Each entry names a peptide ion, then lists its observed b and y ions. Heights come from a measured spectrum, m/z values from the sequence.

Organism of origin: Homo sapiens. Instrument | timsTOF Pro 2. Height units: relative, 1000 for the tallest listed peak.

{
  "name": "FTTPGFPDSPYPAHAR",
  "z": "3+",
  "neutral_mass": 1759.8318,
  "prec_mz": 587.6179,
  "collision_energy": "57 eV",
  "mz": [175.12, 192.11, 246.16, 276.16, 350.17, 383.21, 447.22, 449.73, 454.25, 507.24, 551.30, 651.31, 714.37, 758.35, 811.42, 898.45, 950.43, 1013.48, 1047.48, 1110.53, 1257.60, 1314.62, 1411.68],
  "abundance": [100, 159, 273, 179, 90, 197, 78, 159, 235, 82, 1000, 18, 343, 18, 518, 183, 137, 125, 20, 219, 106, 100, 66],
  "ann": ["y1", "y3^2+", "y2", "y5^2+", "b3", "y3", "b4", "y8^2+", "y4", "y9^2+", "y5", "b6", "y6", "b14^2+", "y7", "y8", "b9", "y9", "b10", "y10", "y11", "y12", "y13"]
}

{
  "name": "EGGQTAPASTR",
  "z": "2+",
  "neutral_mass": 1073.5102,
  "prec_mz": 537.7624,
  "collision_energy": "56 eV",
  "mz": [187.07, 276.17, 434.24, 473.20, 531.29, 602.33, 703.37, 831.43, 888.45],
  "abundance": [674, 1000, 464, 370, 551, 493, 326, 384, 319],
  "ann": ["b2", "y2", "y4", "b5", "y5", "y6", "y7", "y8", "y9"]
}

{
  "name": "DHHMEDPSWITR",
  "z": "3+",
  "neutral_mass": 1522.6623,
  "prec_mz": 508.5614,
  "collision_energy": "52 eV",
  "mz": [175.12, 253.09, 389.25, 390.15, 575.33, 662.36, 759.41, 765.26],
  "abundance": [917, 847, 1000, 306, 459, 847, 577, 118],
  "ann": ["y1", "b2", "y3", "b3", "y4", "y5", "y6", "b6"]
}

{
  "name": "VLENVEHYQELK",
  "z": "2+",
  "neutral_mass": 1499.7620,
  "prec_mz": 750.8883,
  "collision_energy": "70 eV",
  "mz": [213.16, 260.20, 342.20, 389.24, 456.25, 517.30, 680.36, 817.42, 946.46, 984.48, 1045.53, 1112.54, 1159.57, 1241.58, 1288.62, 1354.66, 1401.70],
  "abundance": [536, 432, 408, 680, 744, 816, 584, 1000, 448, 312, 328, 104, 416, 448, 312, 160, 72],
  "ann": ["b2", "y2", "b3", "y3", "b4", "y4", "y5", "y6", "y7", "b8", "y8", "b9", "y9", "b10", "y10", "b11", "y11"]
}

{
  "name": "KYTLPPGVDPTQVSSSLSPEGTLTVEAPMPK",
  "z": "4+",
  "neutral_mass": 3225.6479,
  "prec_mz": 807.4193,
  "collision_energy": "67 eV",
  "mz": [244.17, 375.21, 386.21, 393.21, 472.26, 506.30, 534.79, 543.30, 649.34, 672.34, 685.36, 698.88, 700.40, 757.42, 771.41, 856.49, 872.45, 872.45, 971.52, 985.54, 1068.57, 1086.59, 1143.61, 1169.62, 1272.65, 1297.68, 1369.70, 1456.74, 1569.82, 1657.84],
  "abundance": [1000, 746, 460, 675, 707, 571, 556, 278, 714, 357, 413, 365, 71, 349, 373, 373, 690, 333, 444, 182, 460, 71, 87, 270, 79, 500, 79, 357, 175, 198],
  "ann": ["y2", "y3", "y7^2+", "b3", "y4", "b4", "b10^2+", "y5", "b12^2+", "y6", "y13^2+", "b13^2+", "b6", "b7", "y7", "b8", "y17^2+", "y8", "b9", "y9", "b10", "y10", "y11", "b11", "y12", "b12", "y13", "y14", "y15", "b16"]
}

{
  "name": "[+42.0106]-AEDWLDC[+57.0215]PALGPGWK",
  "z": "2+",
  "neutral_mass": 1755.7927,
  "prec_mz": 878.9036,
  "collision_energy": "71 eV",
  "mz": [243.10, 333.19, 358.12, 390.21, 487.27, 544.20, 544.29, 657.29, 657.37, 728.41, 772.31, 825.46, 932.35, 985.49, 1100.52, 1213.60, 1399.68, 1514.71],
  "abundance": [303, 256, 613, 411, 470, 613, 1000, 339, 417, 506, 322, 464, 208, 244, 65, 256, 226, 65],
  "ann": ["b2", "y2", "b3", "y3", "y4", "b4", "y5", "b5", "y6", "y7", "b6", "y8", "b7", "y9", "y10", "y11", "y12", "y13"]
}

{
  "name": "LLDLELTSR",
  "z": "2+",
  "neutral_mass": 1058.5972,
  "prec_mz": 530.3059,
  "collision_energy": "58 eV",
  "mz": [175.12, 227.18, 262.15, 342.20, 363.20, 476.28, 605.33, 718.41, 833.44, 946.52],
  "abundance": [243, 195, 171, 260, 262, 348, 291, 1000, 705, 428],
  "ann": ["y1", "b2", "y2", "b3", "y3", "y4", "y5", "y6", "y7", "y8"]
}

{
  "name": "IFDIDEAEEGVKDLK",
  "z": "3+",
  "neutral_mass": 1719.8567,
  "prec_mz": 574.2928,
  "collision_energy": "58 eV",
  "mz": [252.16, 260.20, 375.22, 376.19, 503.32, 559.29, 602.39, 659.41, 673.35, 731.34, 788.45, 917.49, 988.53, 1117.57, 1232.60, 1346.65, 1460.71],
  "abundance": [551, 798, 989, 584, 483, 1000, 798, 753, 686, 551, 427, 360, 652, 326, 596, 573, 360],
  "ann": ["y4^2+", "y2", "y3", "b3", "y4", "y10^2+", "y5", "y6", "y12^2+", "b13^2+", "y7", "y8", "y9", "y10", "y11", "b12", "y13"]
}

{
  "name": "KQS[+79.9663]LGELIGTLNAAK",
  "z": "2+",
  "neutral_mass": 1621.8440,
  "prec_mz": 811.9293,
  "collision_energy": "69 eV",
  "mz": [218.15, 257.16, 289.19, 403.23, 424.16, 516.31, 537.24, 594.26, 617.36, 674.38, 723.31, 787.47, 836.39, 900.55, 949.48, 1006.50, 1029.59, 1086.62, 1107.54, 1199.70, 1220.63, 1334.67, 1366.70, 1405.71, 1476.75, 1494.76],
  "abundance": [640, 441, 635, 453, 103, 563, 120, 245, 115, 1000, 408, 806, 386, 480, 341, 22, 317, 295, 216, 62, 120, 161, 151, 292, 134, 46],
  "ann": ["y2", "b2", "y3", "y4", "b3", "y5", "b4", "b5", "y6", "y7", "b6", "y8", "b7", "y9", "b8", "b9", "y10", "y11", "b10", "y12", "b11", "b12", "y13", "b13", "b14", "y14"]
}

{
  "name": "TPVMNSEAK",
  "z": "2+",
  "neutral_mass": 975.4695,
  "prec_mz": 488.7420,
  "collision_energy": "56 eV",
  "mz": [199.11, 218.15, 298.18, 347.19, 434.22, 543.26, 548.27, 630.29, 679.31, 778.38],
  "abundance": [224, 953, 369, 790, 734, 332, 1000, 93, 463, 565],
  "ann": ["b2", "y2", "b3", "y3", "y4", "b5", "y5", "b6", "y6", "y7"]
}